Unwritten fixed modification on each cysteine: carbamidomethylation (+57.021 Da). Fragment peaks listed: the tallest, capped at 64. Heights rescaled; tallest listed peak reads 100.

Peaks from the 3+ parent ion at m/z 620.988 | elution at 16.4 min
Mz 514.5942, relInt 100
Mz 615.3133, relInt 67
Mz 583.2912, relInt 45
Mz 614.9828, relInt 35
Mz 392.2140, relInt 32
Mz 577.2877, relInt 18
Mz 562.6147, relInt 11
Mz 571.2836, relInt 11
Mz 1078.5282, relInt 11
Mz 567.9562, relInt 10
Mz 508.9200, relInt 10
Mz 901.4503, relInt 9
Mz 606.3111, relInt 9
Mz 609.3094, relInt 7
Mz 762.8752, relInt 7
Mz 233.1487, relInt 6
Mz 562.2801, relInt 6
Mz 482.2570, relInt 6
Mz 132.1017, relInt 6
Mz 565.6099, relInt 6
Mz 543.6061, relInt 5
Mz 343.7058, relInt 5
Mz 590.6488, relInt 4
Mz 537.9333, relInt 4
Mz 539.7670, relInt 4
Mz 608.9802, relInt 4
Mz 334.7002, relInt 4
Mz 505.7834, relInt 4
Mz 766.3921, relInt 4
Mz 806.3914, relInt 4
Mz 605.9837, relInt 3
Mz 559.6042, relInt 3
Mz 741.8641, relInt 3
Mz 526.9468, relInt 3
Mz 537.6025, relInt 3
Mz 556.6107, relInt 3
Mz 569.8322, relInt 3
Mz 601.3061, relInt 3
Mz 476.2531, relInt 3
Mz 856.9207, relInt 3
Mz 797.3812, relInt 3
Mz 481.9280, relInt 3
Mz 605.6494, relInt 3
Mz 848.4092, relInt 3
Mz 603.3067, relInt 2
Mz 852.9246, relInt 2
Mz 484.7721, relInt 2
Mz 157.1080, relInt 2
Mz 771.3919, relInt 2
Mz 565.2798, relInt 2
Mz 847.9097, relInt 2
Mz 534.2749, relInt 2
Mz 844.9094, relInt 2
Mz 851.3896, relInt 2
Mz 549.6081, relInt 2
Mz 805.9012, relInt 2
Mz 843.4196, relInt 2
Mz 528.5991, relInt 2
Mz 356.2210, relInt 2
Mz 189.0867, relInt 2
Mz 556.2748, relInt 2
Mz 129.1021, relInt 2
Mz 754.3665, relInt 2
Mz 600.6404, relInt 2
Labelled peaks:
132.10	y1
233.15	y2
334.70	b5^2+
392.21	b6^2+
505.78	b8^2+
539.77	y10^2+
569.83	b9^2+
614.98	p-18^3+
615.31	p-17^3+
762.88	b13-17^2+
766.39	b6-17
771.39	b13^2+
805.90	b14-18^2+
806.39	b14-17^2+
851.39	y8
852.92	y15^2+
856.92	b15-17^2+
1078.53	y10
Putative peptide: RNQIRDARKACGDSTL
Probability: 99%
Next best: none found
Elemental formula: C73H129N29O26S
From protein: Guanine nucleotide-binding protein G(I)/G(S)/G(T) subunit beta-2 (GNB2, P62879)
Residues: 15-30
Species: Homo sapiens

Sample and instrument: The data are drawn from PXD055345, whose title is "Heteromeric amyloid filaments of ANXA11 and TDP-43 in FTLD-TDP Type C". The sample was obtained from Homo sapiens. Sample conditions: material: prefrontal cortex, sarkosyl-insoluble filament extract; clinical group: FTLD-TDP type C; extract: sarkosyl-insoluble, chymotrypsin digest; fraction: 2. The digesting enzyme was chymotrypsin. How were the spectra acquired? On Q Exactive Plus, using HCD.